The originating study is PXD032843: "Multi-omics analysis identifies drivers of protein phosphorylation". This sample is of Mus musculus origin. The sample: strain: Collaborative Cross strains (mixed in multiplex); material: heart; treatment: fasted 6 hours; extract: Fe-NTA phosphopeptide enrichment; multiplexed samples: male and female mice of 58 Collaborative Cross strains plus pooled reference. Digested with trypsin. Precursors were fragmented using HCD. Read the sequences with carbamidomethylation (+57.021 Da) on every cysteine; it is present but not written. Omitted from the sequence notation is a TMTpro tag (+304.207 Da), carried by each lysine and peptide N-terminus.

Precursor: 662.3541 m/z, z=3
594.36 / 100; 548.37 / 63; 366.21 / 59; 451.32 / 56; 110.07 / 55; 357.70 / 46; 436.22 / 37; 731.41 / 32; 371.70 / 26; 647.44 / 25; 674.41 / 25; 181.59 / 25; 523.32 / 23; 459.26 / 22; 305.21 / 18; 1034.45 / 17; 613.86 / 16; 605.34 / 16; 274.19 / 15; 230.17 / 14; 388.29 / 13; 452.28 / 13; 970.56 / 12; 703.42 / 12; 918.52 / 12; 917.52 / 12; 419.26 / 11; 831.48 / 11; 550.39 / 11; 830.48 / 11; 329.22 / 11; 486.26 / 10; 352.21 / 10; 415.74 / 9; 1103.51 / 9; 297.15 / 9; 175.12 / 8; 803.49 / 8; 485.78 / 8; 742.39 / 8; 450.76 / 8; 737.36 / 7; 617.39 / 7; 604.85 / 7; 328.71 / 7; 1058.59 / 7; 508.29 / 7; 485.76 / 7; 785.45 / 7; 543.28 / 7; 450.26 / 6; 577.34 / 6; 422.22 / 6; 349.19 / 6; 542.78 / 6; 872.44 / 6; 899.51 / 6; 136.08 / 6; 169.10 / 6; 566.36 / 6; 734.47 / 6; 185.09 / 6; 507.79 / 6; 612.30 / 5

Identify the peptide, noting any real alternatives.
FAAHVSPAQGS(ph)PK
Confidence in the match: very strong

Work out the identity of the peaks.
451.32 → y1
548.37 → y2
452.28 → b1
523.32 → b2
594.36 → b3
731.41 → b4
366.21 → b4^2
830.48 → b5
415.74 → b5^2
917.52 → b6
459.26 → b6^2
507.79 → b7^2
617.39 → y3-H3PO4
674.41 → y4-H3PO4
970.56 → y7-H3PO4
485.78 → y7-H3PO4^2
899.51 → b6-H2O
450.26 → b6-H2O^2
566.36 → a3
703.42 → a4
169.10 → internal PA
185.09 → internal SP
297.15 → internal PAQ
110.07 → immonium H
305.21 → cleaved tag
508.29 → b7^2 iso1
831.48 → b5 iso1
918.52 → b6 iso1

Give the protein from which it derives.
Transcription factor EB (Tfeb, Q9R210), residues 103 to 115.